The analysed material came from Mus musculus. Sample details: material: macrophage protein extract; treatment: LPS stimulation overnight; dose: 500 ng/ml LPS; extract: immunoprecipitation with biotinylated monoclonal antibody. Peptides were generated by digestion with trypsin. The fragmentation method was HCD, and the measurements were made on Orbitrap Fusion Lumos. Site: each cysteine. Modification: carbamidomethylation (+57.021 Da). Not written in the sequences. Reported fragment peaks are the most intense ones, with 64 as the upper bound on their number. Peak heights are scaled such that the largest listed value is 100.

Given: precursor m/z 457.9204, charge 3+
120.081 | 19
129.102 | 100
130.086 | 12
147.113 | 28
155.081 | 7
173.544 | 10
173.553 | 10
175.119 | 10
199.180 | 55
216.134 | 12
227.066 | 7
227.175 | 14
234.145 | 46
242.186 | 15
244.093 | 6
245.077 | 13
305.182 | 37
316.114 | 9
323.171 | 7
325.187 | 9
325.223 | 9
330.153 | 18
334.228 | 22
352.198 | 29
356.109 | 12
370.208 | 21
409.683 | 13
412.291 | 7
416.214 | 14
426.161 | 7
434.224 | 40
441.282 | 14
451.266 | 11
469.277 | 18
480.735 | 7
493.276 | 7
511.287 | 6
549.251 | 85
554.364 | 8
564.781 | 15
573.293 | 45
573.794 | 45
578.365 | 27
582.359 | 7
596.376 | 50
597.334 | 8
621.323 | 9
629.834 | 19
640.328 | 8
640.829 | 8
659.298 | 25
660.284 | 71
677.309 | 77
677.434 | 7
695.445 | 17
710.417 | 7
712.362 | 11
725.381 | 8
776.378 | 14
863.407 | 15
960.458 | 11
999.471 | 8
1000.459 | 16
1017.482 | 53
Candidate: LLKGPSVQDEASK [0.99]
Modified residues: none
Formula: C59H102N16O21
Intensity explained: 79%
Cleavages seen: 12 of 12
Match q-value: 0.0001
Organism: Mus musculus
Precursor neutral mass: 1370.739 Da
Order not fixed by the main ion series: none
Peak identities:
m/z 129.102: y1-H2O+
m/z 130.086: y1-NH3+
m/z 147.113: y1+
m/z 155.081: internal-GP
m/z 199.180: a2+
m/z 216.134: y2-H2O+
m/z 227.066: internal-DE-H2O
m/z 227.175: b2+
m/z 234.145: y2+
m/z 242.186: internal-LK
m/z 244.093: internal-QD
m/z 245.077: internal-DE
m/z 305.182: y3+
m/z 316.114: internal-DEA
m/z 330.153: y6-H2O++
m/z 370.208: internal-KGPS
m/z 412.291: b4+
m/z 416.214: y4-H2O+
m/z 434.224: y4+
m/z 480.735: y9++
m/z 549.251: y5+
m/z 564.781: y11-NH3++
m/z 573.293: y11++
m/z 573.794: y11++ 13C
m/z 578.365: b6-H2O+
m/z 596.376: b6+
m/z 621.323: y12-NH3++
m/z 629.834: y12++
m/z 659.298: y6-H2O+
m/z 660.284: y6-NH3+
m/z 677.309: y6+
m/z 677.434: b7-H2O+
m/z 695.445: b7+
m/z 776.378: y7+
m/z 863.407: y8+
m/z 960.458: y9+
m/z 999.471: y10-H2O+
m/z 1000.459: y10-NH3+
m/z 1017.482: y10+